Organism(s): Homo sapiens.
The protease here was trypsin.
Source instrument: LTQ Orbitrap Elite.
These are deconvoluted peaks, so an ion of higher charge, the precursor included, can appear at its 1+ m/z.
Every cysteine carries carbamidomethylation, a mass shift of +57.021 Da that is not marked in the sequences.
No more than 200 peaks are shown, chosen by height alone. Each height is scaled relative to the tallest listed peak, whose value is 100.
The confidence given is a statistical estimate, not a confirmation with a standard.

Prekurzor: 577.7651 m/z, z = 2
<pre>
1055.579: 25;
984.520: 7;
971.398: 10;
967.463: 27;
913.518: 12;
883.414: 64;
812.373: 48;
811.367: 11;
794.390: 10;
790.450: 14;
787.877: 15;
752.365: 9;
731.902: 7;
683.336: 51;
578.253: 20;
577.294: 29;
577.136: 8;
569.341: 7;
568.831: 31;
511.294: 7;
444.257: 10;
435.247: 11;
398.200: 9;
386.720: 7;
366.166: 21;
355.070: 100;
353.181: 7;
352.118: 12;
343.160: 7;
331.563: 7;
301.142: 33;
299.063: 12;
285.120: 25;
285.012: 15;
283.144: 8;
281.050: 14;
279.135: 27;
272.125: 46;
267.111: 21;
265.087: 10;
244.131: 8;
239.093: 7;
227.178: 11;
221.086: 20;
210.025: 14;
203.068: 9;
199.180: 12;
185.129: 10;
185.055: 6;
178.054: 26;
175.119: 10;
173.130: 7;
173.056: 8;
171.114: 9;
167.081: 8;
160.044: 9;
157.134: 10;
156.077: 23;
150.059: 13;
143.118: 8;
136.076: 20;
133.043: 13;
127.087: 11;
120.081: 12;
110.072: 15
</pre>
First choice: GDVAEGDLIEH (highly likely)
Mods: none
Chemical formula: C48H75N13O20
Calculated mass: 1153.5251 Da
Precursor error: -8.2 ppm
Backbone bonds with an ion: 8 of 10
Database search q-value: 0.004
From protein: Heterogeneous nuclear ribonucleoprotein A0 (HNRNPA0, Q13151)
Observed mass: 1153.516 Da
Cleavage: one end was not made by the enzyme
Stretches of unproven order: G1-D2, G6-D7
Ion assignments:
110.072  Imm-H
156.077  y1+
173.056  b2+
244.131  a3+
267.111  y2-H2O+
272.125  b3+
285.120  y2+
343.160  b4+
398.200  y3+
511.294  y4+
683.336  y6+
812.373  y7+
883.414  y8+